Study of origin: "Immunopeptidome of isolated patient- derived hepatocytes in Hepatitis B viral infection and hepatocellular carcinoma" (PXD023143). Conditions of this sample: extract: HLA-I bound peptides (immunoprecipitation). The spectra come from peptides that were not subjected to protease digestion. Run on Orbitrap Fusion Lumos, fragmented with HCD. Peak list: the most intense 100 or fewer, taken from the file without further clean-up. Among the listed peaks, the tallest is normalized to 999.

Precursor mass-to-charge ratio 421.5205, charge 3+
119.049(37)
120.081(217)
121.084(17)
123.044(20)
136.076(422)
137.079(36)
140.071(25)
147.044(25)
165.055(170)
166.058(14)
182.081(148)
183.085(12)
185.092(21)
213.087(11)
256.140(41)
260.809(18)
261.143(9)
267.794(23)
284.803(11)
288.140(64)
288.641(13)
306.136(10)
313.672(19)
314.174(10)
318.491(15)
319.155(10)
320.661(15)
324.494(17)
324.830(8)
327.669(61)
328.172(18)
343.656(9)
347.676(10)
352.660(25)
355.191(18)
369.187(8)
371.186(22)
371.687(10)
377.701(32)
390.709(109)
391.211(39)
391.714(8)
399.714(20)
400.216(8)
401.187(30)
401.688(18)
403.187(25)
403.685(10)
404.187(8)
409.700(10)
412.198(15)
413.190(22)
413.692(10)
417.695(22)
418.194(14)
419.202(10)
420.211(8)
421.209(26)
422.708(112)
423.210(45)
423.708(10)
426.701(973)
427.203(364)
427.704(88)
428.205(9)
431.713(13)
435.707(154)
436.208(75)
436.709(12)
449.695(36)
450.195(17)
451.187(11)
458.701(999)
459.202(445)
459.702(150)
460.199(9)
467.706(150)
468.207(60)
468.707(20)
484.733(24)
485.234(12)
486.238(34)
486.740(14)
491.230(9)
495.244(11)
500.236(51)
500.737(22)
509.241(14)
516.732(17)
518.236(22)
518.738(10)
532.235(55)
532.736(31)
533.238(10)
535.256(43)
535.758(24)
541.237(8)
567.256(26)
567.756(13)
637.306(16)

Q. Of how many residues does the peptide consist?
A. It has 9 residues.

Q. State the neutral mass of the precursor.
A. Computed: 1261.540 Da. Method: (m/z − 1.00728) × 3.

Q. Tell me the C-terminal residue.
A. Tyrosine, symbol Y.

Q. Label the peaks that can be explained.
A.
182.081: y(1)+ +Y
516.732: y(7)++
567.256: y(8)++ +T
467.706: b(7)++
541.237: b(8)++ +F
484.733: y(7)-CH4SO++
535.256: y(8)-CH4SO++
213.087: b(2)-H2O+
327.669: b(5)-H2O++
401.187: b(6)-H2O++
458.701: b(7)-H2O++
532.235: b(8)-H2O++
120.081: imm F
136.076: imm Y
121.084: imm F M+1
137.079: imm Y M+1
183.085: y(1)+ M+1
328.172: b(5)-H2O++ M+1
401.688: b(6)-H2O++ M+1
459.202: b(7)-H2O++ M+1
459.702: b(7)-H2O++ M+2
468.207: b(7)++ M+1
468.707: b(7)++ M+2
485.234: y(7)-CH4SO++ M+1
532.736: b(8)-H2O++ M+1
533.238: b(8)-H2O++ M+2
535.758: y(8)-CH4SO++ M+1
567.756: y(8)++ M+1

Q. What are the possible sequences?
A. ETERRM[Oxidation]DFY
Confidence: 99%

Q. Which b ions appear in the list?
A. b7 and b8.

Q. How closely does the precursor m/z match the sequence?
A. Theory gives m/z 421.5205; the error is then -0.1 ppm.

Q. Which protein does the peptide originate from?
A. Maturin (MTURN, Q8N3F0), residues 26 to 34.

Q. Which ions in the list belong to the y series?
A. y1, y7 and y8.